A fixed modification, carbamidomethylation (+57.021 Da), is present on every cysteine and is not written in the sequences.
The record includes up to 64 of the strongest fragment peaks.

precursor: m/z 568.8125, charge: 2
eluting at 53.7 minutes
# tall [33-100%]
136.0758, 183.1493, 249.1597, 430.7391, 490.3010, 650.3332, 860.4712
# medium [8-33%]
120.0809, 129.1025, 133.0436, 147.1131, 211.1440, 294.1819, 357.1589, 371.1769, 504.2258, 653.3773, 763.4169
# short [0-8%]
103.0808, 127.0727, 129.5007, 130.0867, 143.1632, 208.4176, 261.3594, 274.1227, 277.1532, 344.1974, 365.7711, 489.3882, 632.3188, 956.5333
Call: YIPICPVFK (prob. 99%)
Mods: only the fixed ones | Formula: C56H85N11O12S | Theoretical neutral mass: 1135.6100 Da | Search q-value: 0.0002 | Source protein: Solute carrier family 23 member 1 (SLC23A1, Q9UHI7) | Protein's organism: Homo sapiens | Order taken from the database: Y1-I2, P6-V7
Annotated peaks: 120.0809 is immonium F, 129.1025 is y1-H2O, 130.0867 is y1-NH3, 133.0436 is immonium C(cam), 136.0758 is immonium Y, 147.1131 is y1, 183.1493 is internal IP-CO, 211.1440 is internal IP, 249.1597 is a2, 274.1227 is internal IC, 277.1532 is b2, 294.1819 is y2, 344.1974 is internal PVF, 357.1589 is internal CPV, 371.1769 is internal PIC, 430.7391 is y7^2+, 490.3010 is y4, 504.2258 is internal CPVF, 650.3332 is y5, 763.4169 is y6, 860.4712 is y7, 956.5333 is y8-NH3

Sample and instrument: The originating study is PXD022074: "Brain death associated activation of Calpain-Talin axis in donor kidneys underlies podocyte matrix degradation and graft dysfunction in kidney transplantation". The analysed material came from Homo sapiens. The sample: run type: fraction series; material: kidney cortex biopsy, pooled; fraction: gel slice 03. Digestion was done with trypsin. The instrument in this experiment was Q Exactive HF.